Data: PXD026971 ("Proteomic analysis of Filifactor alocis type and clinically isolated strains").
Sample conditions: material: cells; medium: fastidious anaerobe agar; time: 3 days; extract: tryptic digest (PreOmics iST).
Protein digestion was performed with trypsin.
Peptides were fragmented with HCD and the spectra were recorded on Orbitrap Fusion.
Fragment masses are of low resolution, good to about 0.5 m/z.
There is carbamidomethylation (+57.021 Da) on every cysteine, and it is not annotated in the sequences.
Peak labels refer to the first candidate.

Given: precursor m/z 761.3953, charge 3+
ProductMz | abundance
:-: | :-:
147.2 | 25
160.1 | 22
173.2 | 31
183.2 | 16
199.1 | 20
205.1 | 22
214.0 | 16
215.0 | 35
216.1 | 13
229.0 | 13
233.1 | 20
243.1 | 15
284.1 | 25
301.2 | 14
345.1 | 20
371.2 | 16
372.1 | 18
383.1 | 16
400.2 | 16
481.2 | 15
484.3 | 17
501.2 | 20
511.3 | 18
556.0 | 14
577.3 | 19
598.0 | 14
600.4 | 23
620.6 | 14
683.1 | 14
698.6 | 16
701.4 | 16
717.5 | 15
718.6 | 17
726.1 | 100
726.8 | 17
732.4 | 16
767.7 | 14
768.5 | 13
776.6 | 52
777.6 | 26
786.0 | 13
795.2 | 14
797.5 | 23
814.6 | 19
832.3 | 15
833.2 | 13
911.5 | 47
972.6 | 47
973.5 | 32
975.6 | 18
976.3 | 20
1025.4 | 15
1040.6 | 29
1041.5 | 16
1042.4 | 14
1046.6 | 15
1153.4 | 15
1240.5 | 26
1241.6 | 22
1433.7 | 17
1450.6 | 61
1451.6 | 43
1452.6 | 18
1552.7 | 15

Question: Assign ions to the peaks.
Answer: 726.1 y(13)++, 1450.6 y(13), 776.6 y(14)++, 911.5 y(8), 1451.6 y(13) isotope, 215.0 b(2)-H2O, 1040.6 y(9), 1240.5 y(11), 147.2 y(1), 284.1 y(2), 797.5 y(7), 1241.6 y(11) isotope, 205.1 a(2), 976.3 y(18)++, 233.1 b(2), 199.1 y(3)++, 577.3 y(10)++, 1041.5 y(9) isotope, 371.2 b(4)-H2O, 832.3 b(8)

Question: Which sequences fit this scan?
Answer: MTVGENVTPISLENASELLHK
Probability correct: 0.99

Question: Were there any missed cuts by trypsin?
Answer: No missed sites.

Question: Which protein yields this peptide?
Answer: DNA repair protein RecN (recN, D6GSF0), residues 533 to 553.

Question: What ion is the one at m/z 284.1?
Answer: The ion at m/z 284.1 is y(2), corresponding to the last 2 residues (HK), charge 1+.